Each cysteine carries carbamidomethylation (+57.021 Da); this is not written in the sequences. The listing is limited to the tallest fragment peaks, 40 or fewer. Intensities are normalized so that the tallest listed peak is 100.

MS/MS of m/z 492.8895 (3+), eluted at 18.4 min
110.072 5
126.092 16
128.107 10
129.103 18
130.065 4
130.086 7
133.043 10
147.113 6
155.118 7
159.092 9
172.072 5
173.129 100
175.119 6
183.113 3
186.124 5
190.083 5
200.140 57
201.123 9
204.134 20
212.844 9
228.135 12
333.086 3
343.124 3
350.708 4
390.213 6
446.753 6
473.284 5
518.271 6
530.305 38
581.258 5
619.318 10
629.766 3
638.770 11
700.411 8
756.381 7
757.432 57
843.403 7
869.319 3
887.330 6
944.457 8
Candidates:
1. TVDGCTSHTGAWGK (prob. 99%)
Mods: only the fixed ones | Formula: C61H93N19O22S | Calculated monoisotopic mass: 1475.6463 Da | Precursor mass error: +0.2 ppm | Bond coverage: 10 of 13 | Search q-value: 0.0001 | From protein: Collagen alpha-1(I) chain (COL1A1, P02452) | Measured neutral mass: 1475.647 Da | Residues the ladder does not order: T1-V2, G4-C5, G10-A11
Matched peaks: 110.07 = Imm-H | 129.10 = y1-H2O | 130.09 = y1-NH3 | 133.04 = Imm-C(cam) | 147.11 = y1 | 159.09 = Imm-W | 173.13 = a2 | 183.11 = b2-H2O | 186.12 = y2-H2O | 201.12 = b2 | 204.13 = y2 | 333.09 = DGC internal | 390.21 = y3 | 518.27 = y5 | 581.26 = y11 2+ | 619.32 = y6 | 629.77 = y12-H2O 2+ | 638.77 = y12 2+ | 756.38 = y7 | 843.40 = y8 | 944.46 = y9

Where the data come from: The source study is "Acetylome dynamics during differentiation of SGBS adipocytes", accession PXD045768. Sample source (organism): Homo sapiens. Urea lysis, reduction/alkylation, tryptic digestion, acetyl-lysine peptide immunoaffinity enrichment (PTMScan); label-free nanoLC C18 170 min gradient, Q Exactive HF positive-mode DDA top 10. Experimental condition: strain: SGBS; material: differentiating adipocytes (cells); treatment: adipogenic differentiation; extract: acetyl-lysine immunoaffinity enriched peptides. Proteins were cut into peptides with trypsin. Tandem mass spectra were obtained on Q Exactive HF.